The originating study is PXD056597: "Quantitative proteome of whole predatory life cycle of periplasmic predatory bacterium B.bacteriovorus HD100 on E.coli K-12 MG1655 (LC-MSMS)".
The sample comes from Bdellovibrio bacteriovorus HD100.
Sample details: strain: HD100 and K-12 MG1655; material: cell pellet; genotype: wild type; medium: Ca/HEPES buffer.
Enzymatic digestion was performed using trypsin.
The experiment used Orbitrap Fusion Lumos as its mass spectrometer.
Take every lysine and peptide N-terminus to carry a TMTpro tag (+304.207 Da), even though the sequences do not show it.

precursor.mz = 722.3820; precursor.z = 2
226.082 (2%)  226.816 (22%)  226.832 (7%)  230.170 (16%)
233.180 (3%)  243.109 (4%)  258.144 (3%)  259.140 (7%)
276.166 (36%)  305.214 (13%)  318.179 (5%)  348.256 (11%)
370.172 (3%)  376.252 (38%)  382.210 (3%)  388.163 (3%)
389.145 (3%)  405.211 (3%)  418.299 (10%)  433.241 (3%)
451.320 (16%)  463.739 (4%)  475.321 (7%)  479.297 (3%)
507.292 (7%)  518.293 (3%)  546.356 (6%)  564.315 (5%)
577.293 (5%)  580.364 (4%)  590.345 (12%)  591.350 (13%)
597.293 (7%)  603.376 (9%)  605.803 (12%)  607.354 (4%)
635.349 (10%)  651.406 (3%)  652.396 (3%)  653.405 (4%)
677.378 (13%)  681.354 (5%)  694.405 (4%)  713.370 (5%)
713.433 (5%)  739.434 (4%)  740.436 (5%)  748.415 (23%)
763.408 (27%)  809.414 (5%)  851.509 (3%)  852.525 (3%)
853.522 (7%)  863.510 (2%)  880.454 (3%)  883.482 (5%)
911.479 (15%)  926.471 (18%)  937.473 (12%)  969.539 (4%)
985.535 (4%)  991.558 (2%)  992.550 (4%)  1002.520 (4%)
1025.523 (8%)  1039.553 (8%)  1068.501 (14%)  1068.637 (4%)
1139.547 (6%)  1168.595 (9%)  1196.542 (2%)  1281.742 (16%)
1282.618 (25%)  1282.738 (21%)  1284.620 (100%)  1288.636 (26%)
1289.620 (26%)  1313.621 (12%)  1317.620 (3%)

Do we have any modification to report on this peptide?
No, none.

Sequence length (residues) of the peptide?
Length: 10 residues.

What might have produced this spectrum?
AMGAQYLETR (confidence 0.99)

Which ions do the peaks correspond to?
y2 = 276.17, y3 = 405.21, y4 = 518.29, y5 = 681.35, y6 = 809.41, y7 = 880.45, y8 = 937.47, y9 = 1068.50, b1 = 376.25, b2 = 507.29, b3 = 564.32, b4 = 635.35, b5 = 763.41, b6 = 926.47, b7 = 1039.55, b8 = 1168.60, y2-NH3 = 259.14, a1 = 348.26, a2 = 479.30, a4 = 607.35, precursor-H2O++ = 713.37, int MGAQ = 388.16, cleaved tag = 305.21

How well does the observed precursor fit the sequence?
The computed m/z is 722.3829; the error is therefore -1.2 ppm.

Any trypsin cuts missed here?
None present.